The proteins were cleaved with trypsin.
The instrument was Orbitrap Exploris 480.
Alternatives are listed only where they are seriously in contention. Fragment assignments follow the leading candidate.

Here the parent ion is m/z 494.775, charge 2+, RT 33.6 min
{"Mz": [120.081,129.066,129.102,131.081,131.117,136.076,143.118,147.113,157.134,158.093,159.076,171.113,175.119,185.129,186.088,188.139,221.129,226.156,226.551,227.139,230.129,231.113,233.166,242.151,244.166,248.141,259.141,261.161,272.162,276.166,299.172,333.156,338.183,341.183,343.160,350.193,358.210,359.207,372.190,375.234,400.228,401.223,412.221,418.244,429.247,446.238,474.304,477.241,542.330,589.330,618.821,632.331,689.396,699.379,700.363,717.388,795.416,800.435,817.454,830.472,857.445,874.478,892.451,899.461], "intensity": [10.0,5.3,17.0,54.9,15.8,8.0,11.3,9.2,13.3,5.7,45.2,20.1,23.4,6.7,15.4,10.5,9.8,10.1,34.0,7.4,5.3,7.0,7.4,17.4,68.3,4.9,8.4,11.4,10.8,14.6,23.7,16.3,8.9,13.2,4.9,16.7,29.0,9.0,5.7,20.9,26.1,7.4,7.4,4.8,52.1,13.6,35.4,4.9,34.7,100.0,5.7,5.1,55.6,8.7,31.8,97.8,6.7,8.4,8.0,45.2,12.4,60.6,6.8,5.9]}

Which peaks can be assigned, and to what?
  131.081 a(2)
  157.134 internal AL-CO
  158.093 y(1)-NH3
  159.076 b(2)
  175.119 y(1)
  185.129 internal AL
  242.151 internal LQ
  244.166 a(3)
  259.141 y(2)-NH3
  272.162 b(3)
  276.166 y(2)
  343.160 internal QDV
  350.193 y(6)-H2O++
  358.210 y(3)-NH3
  375.234 y(3)
  474.304 y(4)
  589.330 y(5)
  699.379 y(6)-H2O
  700.363 y(6)-NH3
  717.388 y(6)
  830.472 y(7)

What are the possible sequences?
SALQDVVTR (secure)

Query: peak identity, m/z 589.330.
The peak at m/z 589.330 is y(5): the last 5 residues (DVVTR), charge 1+.

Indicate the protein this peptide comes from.
60S ribosomal protein L31 (DAEQUDRAFT_731979, A0A165LY44, Daedalea quercina), residues 15 to 23; it is shared, with other genes numbering 1.

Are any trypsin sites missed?
No.

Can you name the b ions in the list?
b2 and b3.